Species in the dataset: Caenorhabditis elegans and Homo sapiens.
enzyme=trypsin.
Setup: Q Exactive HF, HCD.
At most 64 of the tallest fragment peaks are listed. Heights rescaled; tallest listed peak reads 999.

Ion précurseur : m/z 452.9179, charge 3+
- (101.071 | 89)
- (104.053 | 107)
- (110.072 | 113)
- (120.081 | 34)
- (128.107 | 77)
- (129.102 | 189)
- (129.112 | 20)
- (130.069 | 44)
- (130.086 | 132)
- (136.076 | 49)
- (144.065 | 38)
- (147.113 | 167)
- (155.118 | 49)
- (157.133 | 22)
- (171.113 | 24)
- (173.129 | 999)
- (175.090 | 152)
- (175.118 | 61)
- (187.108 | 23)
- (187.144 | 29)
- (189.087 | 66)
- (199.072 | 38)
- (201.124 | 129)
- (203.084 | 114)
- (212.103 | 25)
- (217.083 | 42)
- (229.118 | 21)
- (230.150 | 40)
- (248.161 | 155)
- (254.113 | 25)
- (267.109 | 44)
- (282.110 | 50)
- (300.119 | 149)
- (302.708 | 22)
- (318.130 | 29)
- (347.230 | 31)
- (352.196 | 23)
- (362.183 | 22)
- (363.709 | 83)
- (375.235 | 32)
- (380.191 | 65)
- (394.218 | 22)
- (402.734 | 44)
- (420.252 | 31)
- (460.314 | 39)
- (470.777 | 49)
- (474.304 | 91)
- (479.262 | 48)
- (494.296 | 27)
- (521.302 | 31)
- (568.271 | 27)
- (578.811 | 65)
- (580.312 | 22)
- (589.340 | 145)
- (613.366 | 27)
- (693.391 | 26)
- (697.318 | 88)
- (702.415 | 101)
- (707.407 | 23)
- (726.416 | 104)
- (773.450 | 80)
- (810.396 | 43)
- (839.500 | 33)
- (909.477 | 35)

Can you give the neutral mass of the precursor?
Take the m/z, subtract 1.00728, multiply what remains by 3, and you get 1355.732 Da.

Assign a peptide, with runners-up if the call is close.
TVDTTLHEIVTK (99%)

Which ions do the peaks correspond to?
147.113	y1
248.161	y2
347.230	y3
460.314	y4
726.416	y6
363.709	y6++
839.500	y7
420.252	y7++
470.777	y8++
521.302	y9++
578.811	y10++
201.124	b2
129.102	y1-H2O
130.086	y1-NH3
230.150	y2-H2O
173.129	a2
189.087	int DT-CO
199.072	int DT-H2O
217.083	int DT
267.109	int HE
300.119	int DTT-H2O
318.130	int DTT
352.196	int TLH
362.183	int LHE-H2O
380.191	int LHE
479.262	int HEIV
110.072	imm H
Likely also present: MALDVVTR (2+), giving y1 175.118, b2 203.084, y3 375.235, y4 474.304, y6 702.415, y7 773.450